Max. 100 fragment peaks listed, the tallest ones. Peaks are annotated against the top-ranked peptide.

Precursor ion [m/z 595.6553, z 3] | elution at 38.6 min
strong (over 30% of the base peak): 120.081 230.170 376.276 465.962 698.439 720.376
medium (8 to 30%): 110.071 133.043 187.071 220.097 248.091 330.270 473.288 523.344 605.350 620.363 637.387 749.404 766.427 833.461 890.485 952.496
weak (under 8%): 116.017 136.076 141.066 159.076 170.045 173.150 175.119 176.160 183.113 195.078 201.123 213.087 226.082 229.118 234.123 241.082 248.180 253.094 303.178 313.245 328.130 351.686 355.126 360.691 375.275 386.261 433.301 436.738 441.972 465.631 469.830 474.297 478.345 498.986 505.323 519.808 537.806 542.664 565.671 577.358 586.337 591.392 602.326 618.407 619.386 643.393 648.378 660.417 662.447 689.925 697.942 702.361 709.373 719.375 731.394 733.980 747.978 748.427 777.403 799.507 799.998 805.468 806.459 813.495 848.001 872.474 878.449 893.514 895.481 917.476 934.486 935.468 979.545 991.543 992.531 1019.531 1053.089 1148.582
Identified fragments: 720.376 is b3, 120.081 is imm F, 376.276 is y1, 230.170 is tag ion, 523.344 is y2, 637.387 is y3, 605.350 is b2, 890.485 is b5, 620.363 is y3-17, 833.461 is b4, 766.427 is y4, 952.496 is y6, 187.071 is internal GE, 749.404 is y4-17, 935.468 is y6-17, 1019.531 is b6, 159.076 is internal GE-28, 201.123 is internal DL-28, 805.468 is a4, 303.178 is b2(2+), 748.427 is y4-18, 351.686 is b3-18(2+), 577.358 is a2, 229.118 is internal DL, 895.481 is y5, 934.486 is y6-18, 436.738 is b5-18(2+), 872.474 is b5-18, 702.361 is b3-18, 360.691 is b3(2+), 878.449 is y5-17
Proposed peptide: [TMT6plex]-FK[Succinyl]DLGEENFK[TMT6plex]
Probability: 0.90
Protein match: Albumin (ALB, P02768); Position in protein: 35-44; Species: Homo sapiens; Measured neutral mass: 1783.944 Da

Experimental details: Species: Homo sapiens. Conditions of this sample: material: vitreous humor. The proteins had been digested by trypsin. Precursors were fragmented using HCD; instrument: Orbitrap Exploris 480.